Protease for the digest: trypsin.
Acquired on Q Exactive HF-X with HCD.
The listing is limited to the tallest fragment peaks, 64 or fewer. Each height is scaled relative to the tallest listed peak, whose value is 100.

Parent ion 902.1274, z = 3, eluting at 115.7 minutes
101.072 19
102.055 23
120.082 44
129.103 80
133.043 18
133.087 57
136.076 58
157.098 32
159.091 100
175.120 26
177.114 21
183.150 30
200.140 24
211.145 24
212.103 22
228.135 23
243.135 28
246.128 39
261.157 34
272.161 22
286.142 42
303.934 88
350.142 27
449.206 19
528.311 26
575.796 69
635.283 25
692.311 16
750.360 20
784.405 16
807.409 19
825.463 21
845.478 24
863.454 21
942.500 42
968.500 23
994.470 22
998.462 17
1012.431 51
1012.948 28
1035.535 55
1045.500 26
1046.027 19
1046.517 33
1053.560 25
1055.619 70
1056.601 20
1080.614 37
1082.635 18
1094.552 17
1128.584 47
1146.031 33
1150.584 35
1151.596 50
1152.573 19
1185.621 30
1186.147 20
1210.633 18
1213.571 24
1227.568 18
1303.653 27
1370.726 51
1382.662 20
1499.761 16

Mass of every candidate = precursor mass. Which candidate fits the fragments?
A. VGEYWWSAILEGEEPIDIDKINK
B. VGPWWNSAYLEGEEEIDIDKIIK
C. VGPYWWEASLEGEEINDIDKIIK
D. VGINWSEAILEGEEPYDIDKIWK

A

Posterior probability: 0.99
Peak assignments:
y2 261.157
y7 845.478
y9 1055.619
y9^2 528.311
y12 1370.726
y13 1499.761
y17^2 942.500
y18^2 1035.535
y19^2 1128.584
b2 157.098
b3 286.142
b4 449.206
b5 635.283
a2 129.103
internal SAI 272.161
Imm-E 102.055
Imm-Y 136.076
Imm-W 159.091